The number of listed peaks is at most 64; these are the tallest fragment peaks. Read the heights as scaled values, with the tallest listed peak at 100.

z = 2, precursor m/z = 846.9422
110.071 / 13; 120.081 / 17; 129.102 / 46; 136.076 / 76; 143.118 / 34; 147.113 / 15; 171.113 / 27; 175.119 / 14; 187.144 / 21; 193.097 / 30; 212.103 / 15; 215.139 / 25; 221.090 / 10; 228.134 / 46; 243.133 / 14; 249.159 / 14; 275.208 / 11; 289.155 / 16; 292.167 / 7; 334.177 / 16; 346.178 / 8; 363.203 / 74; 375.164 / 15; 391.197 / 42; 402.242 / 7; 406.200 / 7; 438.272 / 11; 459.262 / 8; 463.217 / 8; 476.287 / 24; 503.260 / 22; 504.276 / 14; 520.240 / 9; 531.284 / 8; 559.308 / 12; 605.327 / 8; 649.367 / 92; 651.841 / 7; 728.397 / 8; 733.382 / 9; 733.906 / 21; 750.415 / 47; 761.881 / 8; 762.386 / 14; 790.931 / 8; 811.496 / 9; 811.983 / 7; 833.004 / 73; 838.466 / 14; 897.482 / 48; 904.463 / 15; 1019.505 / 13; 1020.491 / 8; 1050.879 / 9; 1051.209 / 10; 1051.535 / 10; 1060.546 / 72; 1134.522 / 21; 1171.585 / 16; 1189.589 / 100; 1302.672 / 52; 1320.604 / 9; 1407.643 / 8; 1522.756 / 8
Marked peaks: 147.113 = y1 +K; 275.208 = y2 +K; 438.272 = y3 +Y; 649.367 = y5 +PN; 750.415 = y6 +T; 897.482 = y7 +F; 1060.546 = y8 +Y; 1189.589 = y9 +E; 1302.672 = y10 +I; 651.841 = y10^2+; 1522.756 = y12 +GY; 761.881 = y12^2+; 171.113 = b2 +GL; 228.134 = b3 +G; 391.197 = b4 +Y; 504.276 = b5 +I; 129.102 = y1-18; 1171.585 = y9-18; 143.118 = a2; 363.203 = a4; 476.287 = a5; 212.103 = internal-PN; 215.139 = internal-IE-28; 243.133 = internal-IE; 292.167 = internal-YK; 334.177 = internal-LGY; 346.178 = internal-FTP; 375.164 = internal-PNY; 406.200 = internal-YIE; 463.217 = internal-GYIE; 503.260 = internal-PNYK; 120.081 = immonium F; 136.076 = immonium Y; 762.386 = y12^2+ 13C
ID: GLGYIEYFTPNYKK
Probability correct: 90%
PTMs: none
Explained intensity: 71%
Protein's organism: Akkermansia muciniphila
Stretches of unproven order: G1-L2, P10-N11

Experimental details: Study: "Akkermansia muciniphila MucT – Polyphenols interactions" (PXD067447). In terms of species, the sample is from Akkermansia muciniphila ATCC BAA-835. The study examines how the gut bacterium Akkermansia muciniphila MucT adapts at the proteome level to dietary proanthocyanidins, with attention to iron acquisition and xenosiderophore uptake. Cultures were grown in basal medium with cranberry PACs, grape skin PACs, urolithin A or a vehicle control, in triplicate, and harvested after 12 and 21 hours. Sample details: strain: MucT (ATCC BAA-835); material: cells; medium: basal medium; treatment: vehicle control; time: 21 h. Proteins were subjected to digestion with trypsin. Run on Orbitrap Exploris 480, fragmented with HCD.